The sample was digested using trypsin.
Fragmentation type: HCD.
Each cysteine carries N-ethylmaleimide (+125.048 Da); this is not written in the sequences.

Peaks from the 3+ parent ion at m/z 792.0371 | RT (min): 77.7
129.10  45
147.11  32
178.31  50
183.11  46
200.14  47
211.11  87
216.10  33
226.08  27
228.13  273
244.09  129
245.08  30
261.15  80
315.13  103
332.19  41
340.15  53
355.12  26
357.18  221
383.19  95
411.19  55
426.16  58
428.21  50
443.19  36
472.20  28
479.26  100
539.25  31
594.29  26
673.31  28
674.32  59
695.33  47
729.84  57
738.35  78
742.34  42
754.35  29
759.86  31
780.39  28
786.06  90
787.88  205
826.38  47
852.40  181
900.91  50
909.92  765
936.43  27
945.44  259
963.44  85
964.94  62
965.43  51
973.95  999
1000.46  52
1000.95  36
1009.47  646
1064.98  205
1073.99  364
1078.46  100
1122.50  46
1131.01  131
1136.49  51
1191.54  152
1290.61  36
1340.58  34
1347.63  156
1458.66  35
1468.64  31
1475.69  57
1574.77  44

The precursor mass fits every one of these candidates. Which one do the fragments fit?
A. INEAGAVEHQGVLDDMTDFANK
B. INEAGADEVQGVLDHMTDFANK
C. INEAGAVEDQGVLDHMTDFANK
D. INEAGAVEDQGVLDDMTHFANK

INEAGADEVQGVLDHMTDFANK, listed as B. b and y ions matched: 16 for A, 27 for B, 24 for C and 21 for D.

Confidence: 0.99
Ion assignments: 129.10 = y1-H2O, 147.11 = y1, 200.14 = a2, 211.11 = b2-NH3, 216.10 = int. NE-CO, 226.08 = int. NE-H2O, 228.13 = b2, 244.09 = int. NE, 245.08 = int. DE, 261.15 = y2, 315.13 = int. NEA, 332.19 = y3, 340.15 = b3-NH3, 357.18 = b3, 411.19 = b4-NH3, 428.21 = b4, 472.20 = int. DEVQ, 479.26 = y4, 539.25 = b6-NH3, 594.29 = y5, 673.31 = y19+++, 674.32 = y12++, 695.33 = y6, 729.84 = y13-NH3++, 738.35 = y13++, 787.88 = y14++, 826.38 = y7, 852.40 = y15++, 900.91 = y16-H2O++, 909.92 = y16++, 936.43 = y17-H2O++, 945.44 = y17++, 963.44 = y8, 964.94 = y18-H2O++, 965.43 = y18-NH3++, 973.95 = y18++, 1000.46 = y19-H2O++, 1000.95 = y19-NH3++, 1009.47 = y19++, 1064.98 = y20-H2O++, 1073.99 = y20++, 1078.46 = y9, 1122.50 = y21-NH3++, 1131.01 = y21++, 1191.54 = y10, 1290.61 = y11, 1347.63 = y12, 1458.66 = y13-NH3, 1475.69 = y13, 1574.77 = y14